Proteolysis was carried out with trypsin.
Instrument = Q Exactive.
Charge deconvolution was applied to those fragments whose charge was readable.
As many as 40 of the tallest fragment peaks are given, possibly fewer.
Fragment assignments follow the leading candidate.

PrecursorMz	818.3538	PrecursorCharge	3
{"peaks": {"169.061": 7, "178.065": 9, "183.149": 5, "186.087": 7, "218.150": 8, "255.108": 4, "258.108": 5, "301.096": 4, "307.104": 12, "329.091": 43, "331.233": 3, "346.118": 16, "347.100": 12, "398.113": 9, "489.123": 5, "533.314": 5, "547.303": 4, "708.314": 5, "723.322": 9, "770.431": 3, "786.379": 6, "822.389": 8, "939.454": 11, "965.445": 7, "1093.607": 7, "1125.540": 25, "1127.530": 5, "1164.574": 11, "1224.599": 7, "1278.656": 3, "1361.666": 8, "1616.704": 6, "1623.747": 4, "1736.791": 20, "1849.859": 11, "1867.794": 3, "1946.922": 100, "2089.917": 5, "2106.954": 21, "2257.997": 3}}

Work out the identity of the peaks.
  218.15 y2 +AK
  331.23 y3 +L
  533.31 y5 +MA
  939.45 y8 +NYE
  1125.54 y9 +W
  1224.60 y10 +V
  1361.67 y11 +H
  1736.79 y14 +NC[+57.0215]T
  1849.86 y15 +L
  1946.92 y16 +P
  2106.95 y17 +C[+57.0215]
  347.10 b3 +EGC[+57.0215]
  965.45 y16-NH3++
  2089.92 y17-NH3
  169.06 b2-H2O
  329.09 b3-H2O
  489.12 b4-H2O
  723.32 PLNC[+57.0215]TH internal

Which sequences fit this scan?
EGC[+57.0215]C[+57.0215]PLNC[+57.0215]THVWNYEMALAK
P(correct): 99%
Also possible: n/a

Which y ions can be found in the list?
y2, y3, y5, y8, y9, y10, y11, y14, y15, y16 and y17.

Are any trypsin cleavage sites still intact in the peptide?
No, none.